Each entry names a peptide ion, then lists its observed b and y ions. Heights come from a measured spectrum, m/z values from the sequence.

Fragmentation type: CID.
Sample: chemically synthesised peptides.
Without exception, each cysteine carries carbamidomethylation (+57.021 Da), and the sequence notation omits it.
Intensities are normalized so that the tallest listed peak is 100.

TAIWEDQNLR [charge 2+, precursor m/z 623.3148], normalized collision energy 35
175.119;2 = y1
286.176;16 = b3
288.203;7 = y2
323.169;1 = y5(2+)
387.691;1 = y6(2+)
402.246;9 = y3
472.255;21 = b4
530.305;12 = y4
537.272;99 = y8(2+)
572.791;4 = y9(2+)
601.298;21 = b5
645.331;34 = y5
716.325;6 = b6
774.374;62 = y6
844.384;4 = b7
958.427;3 = b8
960.453;100 = y7
1071.510;12 = b9
1073.537;15 = y8
1144.575;1 = y9

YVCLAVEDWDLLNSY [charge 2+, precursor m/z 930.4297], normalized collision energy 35
383.156;15 = y3
423.170;14 = b3
496.240;12 = y4
536.254;18 = b4
607.291;52 = b5
609.324;19 = y5
706.359;100 = b6
724.351;15 = y6
835.402;49 = b7
910.430;27 = y7
950.429;18 = b8
1025.457;18 = y8
1136.508;80 = b9
1154.500;28 = y9
1251.535;16 = b10
1253.568;41 = y10
1324.606;15 = y11
1364.619;20 = b11
1437.690;5 = y12
1477.703;25 = b12

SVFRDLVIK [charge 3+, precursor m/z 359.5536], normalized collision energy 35
147.113;1 = y1
180.136;1 = y3(2+)
187.108;9 = b2
236.678;1 = y4(2+)
245.642;1 = b4(2+)
260.197;1 = y2
294.192;1 = y5(2+)
303.156;1 = b5(2+)
334.176;1 = b3
359.265;1 = y3
359.698;1 = b6(2+)
372.242;1 = y6(2+)
409.232;1 = b7(2+)
445.777;100 = y7(2+)
465.774;1 = b8(2+)
472.349;1 = y4
490.277;1 = b4
495.311;2 = y8(2+)
587.376;1 = y5
605.304;1 = b5
718.388;1 = b6
817.457;1 = b7

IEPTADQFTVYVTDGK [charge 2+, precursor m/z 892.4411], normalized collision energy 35
319.161;1 = y3
340.187;1 = b3
420.209;2 = y4
441.234;1 = b4
512.271;1 = b5
515.266;1 = y9(2+)
519.277;2 = y5
579.295;1 = y10(2+)
627.298;1 = b6
636.809;1 = y11(2+)
672.328;1 = y12(2+)
682.341;6 = y6
755.357;1 = b7
771.378;100 = y14(2+)
781.409;1 = y7
835.899;2 = y15(2+)
882.457;3 = y8
902.425;1 = b8
1003.473;1 = b9
1029.525;3 = y9
1102.542;2 = b10
1157.584;2 = y10
1265.605;1 = b11
1272.611;3 = y11
1343.648;2 = y12
1364.673;1 = b12
1444.695;1 = y13
1465.721;1 = b13
1541.748;2 = y14
1580.748;1 = b14
1637.769;1 = b15

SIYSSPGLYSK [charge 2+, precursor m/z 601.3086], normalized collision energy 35
201.123;20 = b2
234.145;6 = y2
332.687;1 = y6(2+)
364.187;13 = b3
376.203;1 = y7(2+)
397.208;11 = y3
451.219;9 = b4
501.251;62 = y9(2+)
510.292;1 = y4
538.251;7 = b5
557.793;2 = y10(2+)
567.314;2 = y5
635.304;1 = b6
664.366;44 = y6
692.325;1 = b7
751.398;23 = y7
805.409;7 = b8
838.430;36 = y8
968.472;7 = b9
1001.494;100 = y9
1055.504;3 = b10

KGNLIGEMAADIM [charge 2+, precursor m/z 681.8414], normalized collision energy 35
263.142;5 = y2
300.167;1 = b3
356.703;1 = b7(2+)
378.169;2 = y3
413.251;3 = b4
422.223;1 = b8(2+)
449.206;2 = y4
457.742;2 = b9(2+)
493.260;2 = b10(2+)
520.244;2 = y5
526.335;12 = b5
550.774;62 = b11(2+)
583.356;2 = b6
607.316;100 = b12(2+)
651.284;5 = y6
712.399;8 = b7
780.327;1 = y7
837.348;6 = y8
843.439;7 = b8
914.476;9 = b9
950.432;2 = y9
985.514;10 = b10
1063.516;1 = y10
1100.541;48 = b11
1177.559;1 = y11
1213.625;9 = b12
1234.581;1 = y12

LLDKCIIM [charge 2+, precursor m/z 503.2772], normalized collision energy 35
150.058;12 = y1
227.175;11 = b2
263.142;14 = y2
342.202;2 = b3
372.210;9 = b6(2+)
376.226;1 = y3
390.193;1 = y6(2+)
428.752;60 = b7(2+)
446.735;2 = y7(2+)
470.297;1 = b4
536.257;1 = y4
630.328;2 = b5
664.352;3 = y5
743.412;49 = b6
779.379;40 = y6
856.496;100 = b7
892.463;2 = y7

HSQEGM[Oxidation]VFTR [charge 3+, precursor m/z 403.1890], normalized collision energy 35
175.119;15 = y1
212.121;11 = y3(2+)
225.098;1 = b2
241.603;4 = b4(2+)
261.655;20 = y4(2+)
270.114;10 = b5(2+)
276.167;10 = y2
335.173;29 = y5(2+)
343.632;100 = b6(2+)
353.157;7 = b3
363.684;7 = y6(2+)
393.166;42 = b7(2+)
423.235;75 = y3
428.205;3 = y7(2+)
466.700;10 = b8(2+)
482.199;14 = b4
492.234;1 = y8(2+)
517.224;9 = b9(2+)
522.303;61 = y4
535.750;2 = y9(2+)
669.339;6 = y5
686.256;30 = b6
726.360;1 = y6
785.325;3 = b7
932.393;1 = b8